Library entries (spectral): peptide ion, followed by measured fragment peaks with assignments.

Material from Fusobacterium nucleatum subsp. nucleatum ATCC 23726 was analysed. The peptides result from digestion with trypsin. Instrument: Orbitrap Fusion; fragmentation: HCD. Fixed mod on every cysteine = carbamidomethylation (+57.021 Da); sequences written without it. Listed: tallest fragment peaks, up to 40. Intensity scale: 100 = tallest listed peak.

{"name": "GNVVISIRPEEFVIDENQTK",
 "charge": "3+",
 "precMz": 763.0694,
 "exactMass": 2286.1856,
 "masses": [172.072,173.447,173.457,175.119,185.165,187.145,201.124,215.139,226.119,243.146,248.161,271.141,296.107,325.188,359.193,370.209,450.210,478.205,490.262,503.266,619.305,686.456,734.331,823.513,847.414,859.434,884.465,892.973,894.465,902.956,952.556,959.497,1009.032,1071.581,1080.614,1184.663,1193.696,1299.689,1307.736,1448.682],
 "heights": [100,16,29,17,9,12,11,11,33,13,17,72,10,16,13,15,10,9,15,29,24,12,25,11,18,14,12,45,9,25,13,35,25,25,20,10,19,16,17,9],
 "annotation": ["b2","","","","","","internal-IS","","","a3","y2","b3","","","y3-17","b4","","","y4","","y5","","y6","","y7","y14(2+)","","","","y15(2+)","","y16(2+)","y17(2+)","","","","","","","y12"]}
Confidence: very strong

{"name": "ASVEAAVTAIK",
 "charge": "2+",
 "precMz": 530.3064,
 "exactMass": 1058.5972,
 "masses": [120.081,129.066,129.102,130.086,131.082,136.076,147.113,159.077,159.113,171.149,175.119,187.108,199.145,201.124,215.139,229.119,240.098,240.135,243.134,254.150,258.145,260.198,271.177,300.156,325.188,331.235,343.199,389.240,396.225,401.288,414.236,432.283,512.320,525.268,543.279,602.389,673.426,703.414,784.459,802.469],
 "heights": [26,21,38,24,24,18,52,32,45,28,53,18,19,47,33,45,25,57,56,18,22,25,30,21,32,29,23,19,20,18,22,57,32,22,23,45,100,18,19,99],
 "annotation": ["","","y1-18","y1-17","a2","","y1","b2","internal-SV-28","","","internal-SV","","internal-VT","","internal-VE","","b3-18","","","b3","y2","","internal-VEA","","y3","internal-AAVT","","","","","y4","","","","y6","y7","","y8-18","y8"]}
Confidence: very strong

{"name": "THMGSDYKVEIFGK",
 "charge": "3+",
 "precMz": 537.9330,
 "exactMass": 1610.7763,
 "masses": [136.076,147.113,166.062,167.093,186.124,193.109,195.088,200.140,201.124,204.135,211.120,215.140,221.104,222.088,229.119,239.115,243.135,269.108,292.166,294.182,295.185,340.145,342.203,351.204,370.156,391.130,410.751,464.288,492.284,528.189,575.321,593.331,611.226,629.237,692.400,764.307,792.301,809.327,820.495,910.400],
 "heights": [47,32,11,25,14,12,40,26,8,56,12,13,11,21,26,100,14,12,10,12,16,11,14,62,30,12,9,22,8,16,8,30,8,29,52,7,13,7,15,7],
 "annotation": ["Imm-Y","y1","","","y2-18","","","","internal-VE-28","y2","a2","internal-EI-28","b2-18","","internal-VE","b2","internal-EI","internal-HM","internal-YK","","","","internal-VEI","y3","b3","internal-MGSD","y7(2+)","y4","y8(2+)","","y5-18","y5","b6-18","b6","y6","a7","b7","","y7",""]}
Confidence: very strong

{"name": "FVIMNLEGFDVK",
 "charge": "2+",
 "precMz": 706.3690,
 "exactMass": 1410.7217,
 "masses": [129.102,130.086,136.076,147.113,169.134,173.129,173.454,175.119,187.144,197.129,199.181,201.124,215.139,217.137,219.150,228.135,233.165,243.135,244.166,246.182,247.144,261.160,332.198,342.203,359.176,449.168,524.264,565.300,606.326,607.358,694.344,720.443,736.342,807.429,878.514,880.449,921.470,965.544,1052.514,1165.594],
 "heights": [20,12,39,22,13,11,44,28,17,11,15,17,15,17,100,20,68,18,17,16,63,47,11,14,14,11,13,27,11,37,17,10,14,12,15,13,24,13,18,13],
 "annotation": ["y1-18","y1-17","","y1","","","","","","","","","","","a2","","","","","y2","b2","","","","internal-IMN","internal-EGFD","","y5","","","y6","","","y7","","","y8","","y9","y10"]}
Confidence: very strong